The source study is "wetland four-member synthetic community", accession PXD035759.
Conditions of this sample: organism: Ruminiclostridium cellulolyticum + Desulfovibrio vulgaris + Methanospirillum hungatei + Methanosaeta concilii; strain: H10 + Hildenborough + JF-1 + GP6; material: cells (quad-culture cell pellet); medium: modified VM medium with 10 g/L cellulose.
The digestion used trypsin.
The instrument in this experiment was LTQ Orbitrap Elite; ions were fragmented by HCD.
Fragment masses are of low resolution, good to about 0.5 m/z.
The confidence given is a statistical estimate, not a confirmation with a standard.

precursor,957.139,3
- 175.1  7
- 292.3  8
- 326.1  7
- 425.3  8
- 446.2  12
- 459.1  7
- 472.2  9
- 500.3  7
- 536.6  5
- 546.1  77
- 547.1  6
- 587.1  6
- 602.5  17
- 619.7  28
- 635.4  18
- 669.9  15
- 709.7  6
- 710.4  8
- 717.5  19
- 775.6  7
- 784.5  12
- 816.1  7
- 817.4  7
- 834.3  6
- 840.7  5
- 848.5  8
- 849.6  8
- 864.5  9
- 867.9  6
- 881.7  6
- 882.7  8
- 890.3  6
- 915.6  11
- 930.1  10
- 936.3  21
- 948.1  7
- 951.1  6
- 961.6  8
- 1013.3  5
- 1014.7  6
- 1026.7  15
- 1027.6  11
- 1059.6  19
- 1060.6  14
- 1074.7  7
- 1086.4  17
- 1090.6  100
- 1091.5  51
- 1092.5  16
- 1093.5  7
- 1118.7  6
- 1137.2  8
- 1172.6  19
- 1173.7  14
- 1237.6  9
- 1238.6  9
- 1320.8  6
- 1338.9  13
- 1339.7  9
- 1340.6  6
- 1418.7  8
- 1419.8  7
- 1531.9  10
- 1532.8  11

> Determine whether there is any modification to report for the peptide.
Yes, this peptide has oxidation on M15 and oxidation on M18.

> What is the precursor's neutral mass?
Evaluating 3 × (m/z − 1.00728) gives 2868.395 Da.

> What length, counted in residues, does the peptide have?
It contains 25 residues.

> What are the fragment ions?
175.1 y1; 292.3 b2; 446.2 y4; 546.1 y10^2; 587.1 b10^2; 602.5 y6; 619.7 y11^2; 635.4 b5; 669.9 y12^2; 717.5 y7; 849.6 y15^2; 864.5 y8; 881.7 b15-H2O^2; 930.1 b16-H2O^2; 1059.6 b9; 1060.6 b9 isotope; 1090.6 y10; 1091.5 y10 isotope; 1237.6 y11; 1418.7 b12; 1419.8 b12 isotope; 1531.9 b13; 1532.8 b13 isotope

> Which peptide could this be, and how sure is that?
YKELTPDLVIMDITM(ox)PEM(ox)DGVTAVR [99%]

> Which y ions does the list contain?
y1, y4, y6, y7, y8, y10, y11, y12 and y15.

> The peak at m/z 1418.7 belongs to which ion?
m/z: 1418.7 | Ion: b12 | Description: the first 12 residues (YKELTPDLVIMD), charge 1+

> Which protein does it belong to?
Stage 0 sporulation protein A homolog (Ccel_2037, B8I3P0, Ruminiclostridium cellulolyticum), residues 43 to 67.